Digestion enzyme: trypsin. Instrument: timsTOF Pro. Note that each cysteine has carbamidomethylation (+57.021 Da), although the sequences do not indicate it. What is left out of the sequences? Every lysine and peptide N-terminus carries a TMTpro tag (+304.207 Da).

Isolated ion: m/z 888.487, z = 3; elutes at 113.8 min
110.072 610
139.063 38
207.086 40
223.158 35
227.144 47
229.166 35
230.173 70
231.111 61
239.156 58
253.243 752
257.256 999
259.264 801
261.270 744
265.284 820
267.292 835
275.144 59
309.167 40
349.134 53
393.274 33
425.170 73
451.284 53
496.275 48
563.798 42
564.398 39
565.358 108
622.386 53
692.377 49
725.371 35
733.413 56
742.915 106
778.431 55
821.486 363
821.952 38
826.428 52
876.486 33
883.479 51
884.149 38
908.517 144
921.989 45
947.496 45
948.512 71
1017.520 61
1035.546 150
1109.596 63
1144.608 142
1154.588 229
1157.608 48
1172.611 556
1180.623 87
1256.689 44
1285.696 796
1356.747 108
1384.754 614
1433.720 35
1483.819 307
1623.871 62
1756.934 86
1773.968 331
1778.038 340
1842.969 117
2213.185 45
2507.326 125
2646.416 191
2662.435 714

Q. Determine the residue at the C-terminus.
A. Lysine, written K.

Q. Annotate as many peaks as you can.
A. {"y_2 +LK": 564.398, "y_4 +PC": 821.486, "y_5 +S": 908.517, "y_7 +SN": 1109.596, "y_8 +A": 1180.623, "b_2 +FL": 565.358, "b_3 +G": 622.386, "b_6 +PND": 948.512, "b_7 +S": 1035.546, "b_8 +H": 1172.611, "b_9 +I": 1285.696, "b_10 +V": 1384.754, "b_11 +V": 1483.819, "b_15": 1842.969, "b_15++": 921.989, "b_7-H2O": 1017.520, "b_8-H2O": 1154.588, "b_11-H2O++": 733.413, "b_13-H2O": 1623.871, "a_8": 1144.608, "immonium H": 110.072}

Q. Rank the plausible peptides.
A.
1) FLGPNDSHIVVASNSPCLK	0.99

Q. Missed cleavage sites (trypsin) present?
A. None present.

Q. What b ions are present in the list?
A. b2, b3, b6, b7, b8, b9, b10, b11 and b15.

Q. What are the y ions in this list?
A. y2, y4, y5, y7 and y8.